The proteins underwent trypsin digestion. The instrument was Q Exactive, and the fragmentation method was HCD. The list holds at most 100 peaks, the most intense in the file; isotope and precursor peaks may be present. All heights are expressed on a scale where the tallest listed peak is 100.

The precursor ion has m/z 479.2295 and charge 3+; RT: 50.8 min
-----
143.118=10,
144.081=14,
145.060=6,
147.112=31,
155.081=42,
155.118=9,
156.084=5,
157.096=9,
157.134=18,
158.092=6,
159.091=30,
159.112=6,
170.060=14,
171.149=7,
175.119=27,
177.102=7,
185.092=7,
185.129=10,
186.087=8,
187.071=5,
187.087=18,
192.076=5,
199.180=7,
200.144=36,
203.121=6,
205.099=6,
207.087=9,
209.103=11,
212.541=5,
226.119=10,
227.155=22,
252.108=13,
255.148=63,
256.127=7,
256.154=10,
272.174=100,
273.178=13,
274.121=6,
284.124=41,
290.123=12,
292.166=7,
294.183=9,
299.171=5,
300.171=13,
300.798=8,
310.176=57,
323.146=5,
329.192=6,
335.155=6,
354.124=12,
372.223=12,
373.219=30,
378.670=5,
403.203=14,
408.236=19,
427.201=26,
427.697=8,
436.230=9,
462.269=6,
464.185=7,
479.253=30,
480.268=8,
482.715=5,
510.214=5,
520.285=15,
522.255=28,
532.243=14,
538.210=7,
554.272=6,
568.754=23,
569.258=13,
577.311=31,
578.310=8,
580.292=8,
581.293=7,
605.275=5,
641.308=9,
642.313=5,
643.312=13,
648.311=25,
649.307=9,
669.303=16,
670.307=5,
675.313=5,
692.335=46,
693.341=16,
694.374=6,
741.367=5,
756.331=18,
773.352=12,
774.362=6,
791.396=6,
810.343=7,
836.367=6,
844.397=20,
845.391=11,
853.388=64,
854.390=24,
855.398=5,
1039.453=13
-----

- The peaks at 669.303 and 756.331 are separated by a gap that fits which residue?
  The gap amounts to 87.028; the matching residue is serine (S) at residue mass 87.032.

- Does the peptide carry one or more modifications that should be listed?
  No, there is none to report.

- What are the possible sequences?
  WLPGEPSHENNR, probability 99%

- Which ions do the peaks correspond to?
  175.119: y1, 403.203: y3, 532.243: y4, 669.303: y5, 335.155: y5^2, 756.331: y6, 378.670: y6^2, 853.388: y7, 427.201: y7^2, 1039.453: y9, 568.754: y10^2, 300.171: b2, 158.092: y1-17, 836.367: y7-17, 482.715: y8-18^2, 436.230: b4-18, 272.174: a2, 284.124: internal PGE, 159.091: immonium W, 273.178: a2 iso1, 569.258: y10^2 iso1, 670.307: y5 iso1, 854.390: y7 iso1, 855.398: y7 iso2

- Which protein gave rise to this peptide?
  Macrophage mannose receptor 1 (Mrc1, D3ZD31), residues 455 to 466.

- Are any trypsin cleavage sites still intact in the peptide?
  None were missed.

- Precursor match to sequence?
  The deviation from the calculated m/z of 479.2286 is +1.8 ppm.